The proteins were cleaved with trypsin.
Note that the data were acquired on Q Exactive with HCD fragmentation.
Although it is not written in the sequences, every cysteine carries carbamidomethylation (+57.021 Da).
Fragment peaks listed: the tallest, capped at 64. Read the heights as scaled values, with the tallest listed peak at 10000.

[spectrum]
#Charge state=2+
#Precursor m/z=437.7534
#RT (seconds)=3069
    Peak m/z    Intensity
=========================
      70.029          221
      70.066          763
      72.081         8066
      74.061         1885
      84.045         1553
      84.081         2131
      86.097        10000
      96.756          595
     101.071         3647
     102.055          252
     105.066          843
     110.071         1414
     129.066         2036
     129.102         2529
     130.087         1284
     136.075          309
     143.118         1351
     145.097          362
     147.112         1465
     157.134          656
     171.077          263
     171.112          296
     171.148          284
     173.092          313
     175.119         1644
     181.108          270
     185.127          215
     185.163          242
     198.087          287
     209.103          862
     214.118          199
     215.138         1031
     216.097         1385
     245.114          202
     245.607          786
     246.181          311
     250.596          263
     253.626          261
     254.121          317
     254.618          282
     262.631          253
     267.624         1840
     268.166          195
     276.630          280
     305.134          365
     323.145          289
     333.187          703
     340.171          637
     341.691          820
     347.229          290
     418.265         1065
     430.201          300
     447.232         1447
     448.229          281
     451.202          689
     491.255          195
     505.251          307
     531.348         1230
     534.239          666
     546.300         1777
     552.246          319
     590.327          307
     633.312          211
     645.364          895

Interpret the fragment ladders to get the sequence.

The precursor m/z of 437.7534 at charge 2+ translates to a neutral mass of 873.492 Da.

y series, read from the C-terminus, beginning at water plus a proton (19.018):
y1 147.112: +128.094 = K
y2 246.181: +99.069 = V
y3 347.229: +101.048 = T
y4 418.265: +71.036 = A
y5 531.348: +113.083 = L/I
Interval from the last y ion to the full peptide (MH+): 343.15 = a gap of unknown composition

b series, reading in from the N-terminus, initial value a proton (1.007):
b ion 129.066: +128.059 = a gap that fits Q, or A + G (order open)
b ion 216.097: +87.031 = S

Given the precursor mass, the b ion at 216.097 and the y ion at 531.348 break bonds that are 128.06 apart: Q

Sequence with mass gaps: <gap 128.059>SQLATVK. L is written for L/I.

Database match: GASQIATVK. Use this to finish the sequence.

128.059 Da is GA, whose residues add up to 128.059.
The whole peptide comes to 873.492 Da, against 873.492 measured.

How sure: confident
Peak annotations: {"Imm-V": 72.081, "Imm-T": 74.061, "Imm-Q-NH3": 84.045, "Imm-K-NH3": 84.081, "Imm-L/I": 86.097, "a2": 101.071, "b2": 129.066, "y1-H2O": 129.102, "y1-NH3": 130.087, "int AT-CO": 145.097, "y1": 147.112, "int IA-CO": 157.134, "int AT": 173.092, "int IA": 185.127, "b3-H2O": 198.087, "b3": 216.097, "y2": 246.181, "y3": 347.229, "y4": 418.265, "y5": 531.348}
Further peaks fit a co-eluting peptide: HANQTLVVNSAR (3+), giving y1 175.119, b2 209.103, b3 323.145, y3 333.187, y4 447.232, b4 451.202, y5 546.300, y6 645.364